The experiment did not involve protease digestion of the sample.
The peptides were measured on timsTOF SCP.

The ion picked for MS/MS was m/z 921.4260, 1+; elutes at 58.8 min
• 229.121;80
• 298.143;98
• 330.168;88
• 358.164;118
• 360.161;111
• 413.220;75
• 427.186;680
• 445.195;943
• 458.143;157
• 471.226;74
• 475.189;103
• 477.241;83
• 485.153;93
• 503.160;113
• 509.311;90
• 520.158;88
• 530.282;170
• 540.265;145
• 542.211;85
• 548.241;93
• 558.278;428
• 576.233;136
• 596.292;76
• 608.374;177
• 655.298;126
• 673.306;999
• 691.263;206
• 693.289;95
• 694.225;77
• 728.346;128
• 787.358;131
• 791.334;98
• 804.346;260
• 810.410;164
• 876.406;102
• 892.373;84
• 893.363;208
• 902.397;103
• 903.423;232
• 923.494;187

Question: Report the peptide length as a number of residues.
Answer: Its length is 8 residues.

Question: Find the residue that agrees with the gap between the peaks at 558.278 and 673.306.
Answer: Measured gap 115.028 versus residue mass 115.027: a match to aspartate (D).

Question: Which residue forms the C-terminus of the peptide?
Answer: The residue is valine (V).

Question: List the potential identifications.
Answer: DISELDMV [0.99]

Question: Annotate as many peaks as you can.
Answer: 229.121 (b2+); 330.168 (int ISE); 358.164 (int ELD); 360.161 (int LDM); 427.186 (b4-H2O+); 445.195 (b4+); 477.241 (y4+); 530.282 (a5+); 540.265 (b5-H2O+); 558.278 (b5+); 655.298 (b6-H2O+); 673.306 (b6+); 804.346 (b7+); 903.423 (p-H2O+)